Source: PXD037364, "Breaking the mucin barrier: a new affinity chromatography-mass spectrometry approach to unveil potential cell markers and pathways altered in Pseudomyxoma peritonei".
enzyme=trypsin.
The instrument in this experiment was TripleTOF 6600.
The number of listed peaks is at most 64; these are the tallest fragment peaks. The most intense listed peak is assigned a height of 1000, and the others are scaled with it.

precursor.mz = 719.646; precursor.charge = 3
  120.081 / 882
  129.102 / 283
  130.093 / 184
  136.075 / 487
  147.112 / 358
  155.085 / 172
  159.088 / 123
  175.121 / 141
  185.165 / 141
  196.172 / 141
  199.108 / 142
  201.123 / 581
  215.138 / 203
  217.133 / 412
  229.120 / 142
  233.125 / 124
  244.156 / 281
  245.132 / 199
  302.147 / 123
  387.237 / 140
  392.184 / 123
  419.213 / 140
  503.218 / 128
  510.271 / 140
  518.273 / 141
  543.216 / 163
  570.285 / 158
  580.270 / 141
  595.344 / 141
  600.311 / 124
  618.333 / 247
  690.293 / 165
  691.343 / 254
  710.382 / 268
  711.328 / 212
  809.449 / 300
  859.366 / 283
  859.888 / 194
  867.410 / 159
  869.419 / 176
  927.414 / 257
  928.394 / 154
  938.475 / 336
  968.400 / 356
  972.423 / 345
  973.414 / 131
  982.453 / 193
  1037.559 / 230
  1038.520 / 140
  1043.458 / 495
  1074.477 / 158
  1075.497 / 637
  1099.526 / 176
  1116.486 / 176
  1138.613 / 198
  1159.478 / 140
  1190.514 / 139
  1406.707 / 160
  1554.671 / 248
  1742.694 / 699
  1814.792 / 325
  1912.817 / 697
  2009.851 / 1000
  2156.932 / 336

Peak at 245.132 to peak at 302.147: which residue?
The match is glycine (G): gap 57.015, residue mass 57.021.

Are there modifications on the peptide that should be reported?
Yes. The peptide carries the following: carbamidomethylation on C5 and carbamidomethylation on C13.

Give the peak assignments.
147.112	y1 +K
199.108	y3++ +SY
972.423	y8
1043.458	y9 +A
1742.694	y14
928.394	y15++ +L
1912.817	y16 +G
2009.851	y17 +P
245.132	b2 +FP
302.147	b3 +G
690.293	b6 +LC(cam)D
129.102	y1-H2O
217.133	a2
2156.932	precursor
120.081	F immonium
136.075	Y immonium

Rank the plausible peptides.
FPGLC(cam)DYNFASDC(cam)RGSYK
Conf.: 0.99
Alternatives: -

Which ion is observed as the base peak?
Assignment for m/z 2009.851: y17, i.e. the last 17 residues (PGLCDYNFASDCRGSYK), charge 1+.

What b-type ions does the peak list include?
b2, b3 and b6.